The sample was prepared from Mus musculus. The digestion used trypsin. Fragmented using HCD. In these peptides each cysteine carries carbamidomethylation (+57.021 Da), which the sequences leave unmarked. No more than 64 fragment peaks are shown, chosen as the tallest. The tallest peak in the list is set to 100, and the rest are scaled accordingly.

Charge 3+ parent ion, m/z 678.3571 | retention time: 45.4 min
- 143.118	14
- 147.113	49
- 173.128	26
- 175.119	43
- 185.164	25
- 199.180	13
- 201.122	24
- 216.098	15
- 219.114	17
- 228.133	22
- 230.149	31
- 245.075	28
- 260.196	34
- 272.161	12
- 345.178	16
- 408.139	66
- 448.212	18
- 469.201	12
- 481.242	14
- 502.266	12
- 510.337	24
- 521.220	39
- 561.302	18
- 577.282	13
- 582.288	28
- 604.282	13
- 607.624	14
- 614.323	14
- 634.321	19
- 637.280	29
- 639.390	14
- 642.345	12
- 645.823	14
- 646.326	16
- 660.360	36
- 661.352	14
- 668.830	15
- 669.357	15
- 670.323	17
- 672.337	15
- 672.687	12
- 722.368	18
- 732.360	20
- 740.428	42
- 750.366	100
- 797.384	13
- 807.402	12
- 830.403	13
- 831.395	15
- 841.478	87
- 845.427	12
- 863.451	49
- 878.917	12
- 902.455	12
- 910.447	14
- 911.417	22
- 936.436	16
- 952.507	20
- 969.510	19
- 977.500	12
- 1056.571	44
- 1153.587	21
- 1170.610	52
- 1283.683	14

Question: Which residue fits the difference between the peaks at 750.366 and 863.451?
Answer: A residue mass of 113.084, that of leucine or isoleucine (L/I), matches the observed gap of 113.085.

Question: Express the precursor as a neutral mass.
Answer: With 1.00728 as the proton mass, (m/z − 1.00728) × 3 = 2032.049 Da.

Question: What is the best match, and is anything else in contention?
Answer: TKDEYLINSQTTEHIIK
Match probability: 99%
Close rivals: none

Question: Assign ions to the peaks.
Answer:
  750.366 b6
  841.478 y7
  408.139 internal DEY
  1170.610 y10
  863.451 b7
  147.113 y1
  1056.571 y9
  740.428 y6
  521.220 internal DEYL
  260.196 y2
  230.149 b2
  637.280 b5
  245.075 internal DE
  510.337 y4
  228.133 internal IN
  1153.587 y10-NH3
  952.507 y8-NH3
  732.360 b6-H2O
  722.368 a6
  345.178 b3
  216.098 internal SQ
  639.390 y5
  1283.683 y11
  481.242 internal TEHI
  469.201 internal TTEH
  977.500 b8
  642.345 y11²⁺
  672.687 parent-NH3³⁺
  845.427 b7-H2O
  878.917 b15-NH3²⁺
  902.455 y15²⁺

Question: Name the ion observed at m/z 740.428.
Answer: The peak at m/z 740.428 comes from y6, that is, the last 6 residues (TEHIIK), charge 1+.

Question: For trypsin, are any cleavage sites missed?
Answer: 1 in total, after K2.

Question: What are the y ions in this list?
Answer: y1, y2, y4, y5, y6, y7, y9, y10, y11 and y15.

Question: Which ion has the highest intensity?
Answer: You are looking at b6 at m/z 750.366, which corresponds to the first 6 residues (TKDEYL), charge 1+.